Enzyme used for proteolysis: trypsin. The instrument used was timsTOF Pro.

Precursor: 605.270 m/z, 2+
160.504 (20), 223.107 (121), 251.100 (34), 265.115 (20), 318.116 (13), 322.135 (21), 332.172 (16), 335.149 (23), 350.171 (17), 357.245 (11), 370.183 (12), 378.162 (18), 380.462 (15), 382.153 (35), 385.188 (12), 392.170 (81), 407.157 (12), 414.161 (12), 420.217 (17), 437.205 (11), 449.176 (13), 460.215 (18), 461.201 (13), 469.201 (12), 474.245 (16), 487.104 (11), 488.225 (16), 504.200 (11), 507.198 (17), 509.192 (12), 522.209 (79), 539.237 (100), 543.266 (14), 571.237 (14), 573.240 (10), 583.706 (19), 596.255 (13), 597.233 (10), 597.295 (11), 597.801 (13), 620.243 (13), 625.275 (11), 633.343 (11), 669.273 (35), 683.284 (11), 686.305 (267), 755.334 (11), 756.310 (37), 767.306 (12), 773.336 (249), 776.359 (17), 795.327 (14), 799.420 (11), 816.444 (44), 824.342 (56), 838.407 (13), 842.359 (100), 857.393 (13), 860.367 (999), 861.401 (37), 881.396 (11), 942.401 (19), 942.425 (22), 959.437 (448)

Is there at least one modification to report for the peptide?
Yes - carbamidomethylation on C9.

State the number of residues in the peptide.
It contains 10 residues.

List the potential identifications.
{"SYVSSFFGC(cam)R": "secure, 99%"}

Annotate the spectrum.
223.107  a2
251.100  b2
335.149  y2
350.171  b3
378.162  y6-H2O^2
392.170  y3
437.205  b4
522.209  y4-NH3
539.237  y4
669.273  y5-NH3
686.305  y5
755.334  y6-H2O
756.310  y6-NH3
773.336  y6
842.359  y7-H2O
860.367  y7
959.437  y8

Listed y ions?
y2, y3, y4, y5, y6, y7 and y8.

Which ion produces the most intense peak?
mz=860.367; ion=y7; description=the last 7 residues (SSFFGCR), charge 1+

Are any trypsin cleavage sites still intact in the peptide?
No missed sites.

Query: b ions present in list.
b2, b3 and b4.